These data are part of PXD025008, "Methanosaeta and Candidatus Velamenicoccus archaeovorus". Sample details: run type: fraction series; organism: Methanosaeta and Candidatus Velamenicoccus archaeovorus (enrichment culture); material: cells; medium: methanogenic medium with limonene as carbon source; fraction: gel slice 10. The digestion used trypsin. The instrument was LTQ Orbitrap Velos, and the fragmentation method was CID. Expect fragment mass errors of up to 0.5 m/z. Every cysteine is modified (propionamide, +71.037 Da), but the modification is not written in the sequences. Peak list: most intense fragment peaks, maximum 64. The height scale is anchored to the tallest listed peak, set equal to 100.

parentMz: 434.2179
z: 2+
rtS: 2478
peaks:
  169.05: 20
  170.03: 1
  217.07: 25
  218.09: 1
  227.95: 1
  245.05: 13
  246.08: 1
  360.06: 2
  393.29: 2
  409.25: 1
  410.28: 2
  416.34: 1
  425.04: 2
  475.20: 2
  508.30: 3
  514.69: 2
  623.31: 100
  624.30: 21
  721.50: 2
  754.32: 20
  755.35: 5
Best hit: LMDDFVK, probability 99%
Mods: none
Formula: C39H62N8O12S
Matched intensity: 85%
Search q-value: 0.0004
Measured neutral mass: 866.421 Da
Marked peaks: 217.07 a2; 245.05 b2; 393.29 y3; 425.04 precursor-H2O^2; 475.20 b4; 508.30 y4; 623.31 y5; 624.30 y5 isotope; 754.32 y6; 755.35 y6 isotope